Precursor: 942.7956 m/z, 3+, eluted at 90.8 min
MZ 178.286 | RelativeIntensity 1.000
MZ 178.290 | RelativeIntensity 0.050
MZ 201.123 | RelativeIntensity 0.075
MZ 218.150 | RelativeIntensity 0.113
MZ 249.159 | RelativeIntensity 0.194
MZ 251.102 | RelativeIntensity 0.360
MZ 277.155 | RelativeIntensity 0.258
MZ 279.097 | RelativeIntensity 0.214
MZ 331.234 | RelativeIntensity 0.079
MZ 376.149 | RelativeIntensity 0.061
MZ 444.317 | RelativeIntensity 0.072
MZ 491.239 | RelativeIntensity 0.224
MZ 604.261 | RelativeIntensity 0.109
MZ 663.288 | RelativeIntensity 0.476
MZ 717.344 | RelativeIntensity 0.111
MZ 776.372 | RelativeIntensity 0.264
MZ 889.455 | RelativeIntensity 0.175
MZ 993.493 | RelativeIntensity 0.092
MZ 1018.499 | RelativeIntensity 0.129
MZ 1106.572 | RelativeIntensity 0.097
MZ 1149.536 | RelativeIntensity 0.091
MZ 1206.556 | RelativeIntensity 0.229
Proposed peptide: YILPDYVEILDGGTAGMELLGDMANR
Confidence: very likely
Other possibilities: none
PTMs: none; Elemental formula: C124H196N30O41S2; Monoisotopic mass: 2825.3616 Da; Share of listed intensity explained: 69%; Bond coverage: 10 of 25; Protein: Hydrogenase 2 maturation protease (hybD, P37182)
Assignments: [(249.159, "a2"), (251.102, "DY-CO internal"), (277.155, "b2"), (279.097, "DY internal"), (376.149, "PDY internal"), (491.239, "y4"), (604.261, "PDYVE internal"), (663.288, "y6"), (717.344, "PDYVEI internal"), (776.372, "y7"), (889.455, "y8"), (993.493, "b8"), (1018.499, "y9"), (1106.572, "b9"), (1149.536, "y10"), (1206.556, "y11")]

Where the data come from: The sample comes from Escherichia coli. Conditions of this sample: run type: fraction series; strain: K12; material: affinity pull-down eluate from cell lysate; genotype: SPA-tagged nusG; treatment: anti-FLAG pull-down, bait NusG; extract: sulfo-SDA crosslinked tryptic peptides, peptide size exclusion fraction; fraction: SEC fraction 06. Protein cleavage by trypsin. The data come from Orbitrap Fusion Lumos.